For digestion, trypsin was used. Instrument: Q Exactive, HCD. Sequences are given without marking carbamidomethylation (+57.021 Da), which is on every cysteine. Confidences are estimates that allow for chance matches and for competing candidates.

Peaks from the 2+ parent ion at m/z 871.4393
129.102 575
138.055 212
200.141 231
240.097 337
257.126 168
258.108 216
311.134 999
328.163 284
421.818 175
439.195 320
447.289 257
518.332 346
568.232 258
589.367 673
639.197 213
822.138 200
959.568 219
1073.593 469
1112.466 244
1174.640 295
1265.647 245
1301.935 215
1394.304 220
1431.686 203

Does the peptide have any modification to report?
Yes, record cyclisation to pyroglutamate on the N-terminus.

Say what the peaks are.
447.289: y4; 518.332: y5 +A; 589.367: y6 +A; 959.568: y9 +EQI; 1073.593: y10 +N; 1174.640: y11 +T; 311.134: b3 +[Gln->pyro-Glu]-QAQ; 439.195: b4 +Q; 568.232: b5 +E; 129.102: y1-H2O; 200.141: AK internal; 240.097: QE-H2O internal; 257.126: QQ internal; 258.108: QE internal; 328.163: AQQ internal

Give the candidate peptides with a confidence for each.
[Gln->pyro-Glu]-QAQQETNEQIAATAKK
Assignment confidence: 99%
Other possibilities: none close

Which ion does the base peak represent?
The peak at m/z 311.134 is b3: the first 3 residues (QAQ), charge 1+.

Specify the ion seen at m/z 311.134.
Peak at m/z 311.134, assigned b3: the first 3 residues (QAQ), charge 1+.

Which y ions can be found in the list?
y4, y5, y6, y9, y10 and y11.